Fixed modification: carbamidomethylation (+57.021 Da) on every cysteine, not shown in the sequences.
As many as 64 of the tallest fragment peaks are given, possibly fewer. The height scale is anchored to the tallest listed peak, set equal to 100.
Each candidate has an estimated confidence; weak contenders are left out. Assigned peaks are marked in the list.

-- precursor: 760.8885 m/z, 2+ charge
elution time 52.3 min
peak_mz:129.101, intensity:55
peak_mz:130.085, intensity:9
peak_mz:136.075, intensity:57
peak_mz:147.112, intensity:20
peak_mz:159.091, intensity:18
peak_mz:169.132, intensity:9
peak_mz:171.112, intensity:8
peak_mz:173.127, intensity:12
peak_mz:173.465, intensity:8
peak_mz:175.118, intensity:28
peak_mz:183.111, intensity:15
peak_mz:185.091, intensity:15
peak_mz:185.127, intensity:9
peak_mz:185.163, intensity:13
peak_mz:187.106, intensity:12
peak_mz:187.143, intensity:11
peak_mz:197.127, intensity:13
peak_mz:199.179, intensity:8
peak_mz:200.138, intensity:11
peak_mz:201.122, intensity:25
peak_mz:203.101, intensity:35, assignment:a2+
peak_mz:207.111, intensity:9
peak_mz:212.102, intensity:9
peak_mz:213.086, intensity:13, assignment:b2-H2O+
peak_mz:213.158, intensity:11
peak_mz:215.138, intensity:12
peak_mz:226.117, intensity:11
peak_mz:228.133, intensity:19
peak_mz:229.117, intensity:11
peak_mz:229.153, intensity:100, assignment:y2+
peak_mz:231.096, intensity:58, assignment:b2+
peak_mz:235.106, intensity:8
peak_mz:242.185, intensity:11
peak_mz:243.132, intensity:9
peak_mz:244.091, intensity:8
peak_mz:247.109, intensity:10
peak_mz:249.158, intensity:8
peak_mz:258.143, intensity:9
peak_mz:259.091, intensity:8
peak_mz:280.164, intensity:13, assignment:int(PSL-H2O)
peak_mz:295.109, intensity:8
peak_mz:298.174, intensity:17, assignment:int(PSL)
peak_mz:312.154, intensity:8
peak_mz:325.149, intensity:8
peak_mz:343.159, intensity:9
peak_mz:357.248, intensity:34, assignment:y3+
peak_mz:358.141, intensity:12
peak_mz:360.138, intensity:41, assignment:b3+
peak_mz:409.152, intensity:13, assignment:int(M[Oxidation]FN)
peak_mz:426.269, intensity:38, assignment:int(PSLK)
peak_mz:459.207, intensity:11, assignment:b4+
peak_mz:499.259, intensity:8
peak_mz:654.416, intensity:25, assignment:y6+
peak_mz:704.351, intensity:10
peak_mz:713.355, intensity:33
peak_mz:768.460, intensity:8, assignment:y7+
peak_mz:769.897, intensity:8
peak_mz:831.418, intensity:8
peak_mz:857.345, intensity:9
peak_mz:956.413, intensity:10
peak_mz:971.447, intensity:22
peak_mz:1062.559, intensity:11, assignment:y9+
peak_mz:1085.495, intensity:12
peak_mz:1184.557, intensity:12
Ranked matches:
#1 TEEVM[Oxidation]FNPSLKPL | secure, 99%
Calculated mass: 1519.7592 Da
Share of listed intensity explained: 38%
Bond coverage: 7 of 12
Observed mass: 1519.762 Da
Termini: one end was not made by the enzyme

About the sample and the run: Sample details: organism: mouse gut microbiome with Escherichia coli spike-in; material: feces peptides spiked with E. coli peptides; treatment: 13C-labeled E. coli peptide spike-in; dose: 50 atom% 13C. Protein digestion was performed with trypsin. Precursors were fragmented using HCD; instrument: Orbitrap Fusion.